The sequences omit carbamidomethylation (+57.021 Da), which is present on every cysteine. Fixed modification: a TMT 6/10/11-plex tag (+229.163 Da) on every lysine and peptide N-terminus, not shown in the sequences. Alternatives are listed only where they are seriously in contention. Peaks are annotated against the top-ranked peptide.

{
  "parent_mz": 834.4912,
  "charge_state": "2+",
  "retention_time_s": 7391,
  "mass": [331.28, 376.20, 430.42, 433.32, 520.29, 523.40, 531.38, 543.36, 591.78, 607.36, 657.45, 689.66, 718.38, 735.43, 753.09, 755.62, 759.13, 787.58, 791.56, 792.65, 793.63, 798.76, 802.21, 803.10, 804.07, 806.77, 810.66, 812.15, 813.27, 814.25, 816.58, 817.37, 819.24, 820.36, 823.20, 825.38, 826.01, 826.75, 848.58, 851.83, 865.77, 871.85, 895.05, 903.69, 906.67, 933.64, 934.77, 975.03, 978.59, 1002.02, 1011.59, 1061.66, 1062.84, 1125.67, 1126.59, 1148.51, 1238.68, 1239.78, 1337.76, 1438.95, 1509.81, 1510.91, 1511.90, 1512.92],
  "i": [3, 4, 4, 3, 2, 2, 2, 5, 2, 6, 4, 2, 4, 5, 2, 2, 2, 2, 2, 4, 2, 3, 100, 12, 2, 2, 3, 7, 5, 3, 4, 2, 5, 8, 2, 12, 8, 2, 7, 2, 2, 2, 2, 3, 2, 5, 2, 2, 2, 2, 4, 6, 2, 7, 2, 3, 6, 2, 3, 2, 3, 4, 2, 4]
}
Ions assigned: 825.38 precursor-H2O++, 820.36 b5, 1125.67 y8, 848.58 y6, 1238.68 y9, 607.36 y4, 1061.66 b7, 735.43 y5, 543.36 b3, 933.64 b6, 657.45 b4, 1011.59 y7, 430.42 b2, 718.38 y5-NH3, 376.20 y1, 331.28 b1, 433.32 y2, 1337.76 y10, 520.29 y3, 1062.84 b7 isotope, 934.77 b6 isotope, 1239.78 y9 isotope, 1126.59 y8 isotope
Possible peptides:
  TVLNYLQSSGK, near certain
PTMs: only the fixed ones | Formula: C69[13C]8H128N16[15N]2O22 | Calculated mass: 1666.9660 Da | Precursor error: +1.1 ppm | Share of listed intensity explained: 32% | Cleavages seen: 10 of 10 | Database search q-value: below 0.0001 | Protein match: Sacsin (SACS, Q9NZJ4) | Observed mass: 1666.968 Da | Order taken from the database: none

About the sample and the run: The sample under study is from Homo sapiens. Protein digestion was performed with trypsin. Run on Orbitrap Fusion, fragmented with CID. Fragment m/z values are accurate only to about 0.5.